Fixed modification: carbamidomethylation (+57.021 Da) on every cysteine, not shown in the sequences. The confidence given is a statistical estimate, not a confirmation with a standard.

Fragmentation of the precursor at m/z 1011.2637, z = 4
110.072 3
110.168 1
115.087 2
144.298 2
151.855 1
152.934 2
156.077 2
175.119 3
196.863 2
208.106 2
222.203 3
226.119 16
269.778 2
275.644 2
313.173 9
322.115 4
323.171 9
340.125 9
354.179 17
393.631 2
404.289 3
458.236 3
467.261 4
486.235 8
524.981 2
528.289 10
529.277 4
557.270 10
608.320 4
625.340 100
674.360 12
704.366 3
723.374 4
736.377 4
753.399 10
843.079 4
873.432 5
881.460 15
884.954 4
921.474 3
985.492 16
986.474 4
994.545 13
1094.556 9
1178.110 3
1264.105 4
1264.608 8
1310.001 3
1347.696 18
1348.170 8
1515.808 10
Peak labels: 175.119 y1 +R; 528.289 y4 +PQQ; 625.340 y5 +P; 313.173 y5++; 753.399 y6 +Q; 881.460 y7 +Q; 994.545 y8 +L; 1347.696 y11 +PQQ; 674.360 y11++; 1515.808 y13 +PA; 340.125 b3 +SDH; 985.492 b17++; 608.320 y5-NH3; 736.377 y6-NH3; 322.115 b3-H2O; 226.119 QP internal; 323.171 PQP internal; 354.179 QPQ internal; 467.261 PLQQ internal; 486.235 PPQY internal; 557.270 PPQYA internal; 723.374 PQQLQQ internal; 110.072 imm H
Best hit: SDHPPTLPLQQHQHQPQPPQYAPAPQQLQQPPQQR as its M+1 isotope
Probability correct: 0.85
Modified residues: none; Formula: C178H270N56O53; Matched intensity: 77%; Measured neutral mass: 4041.026 Da (M+1 peak); Residues whose order the peaks leave open: S1-H3, P4-Q17, P18-A22, P23-A24, P25-Q27, P32-Q34

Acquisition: Sample source (organism): Homo sapiens. Fragmentation method: HCD.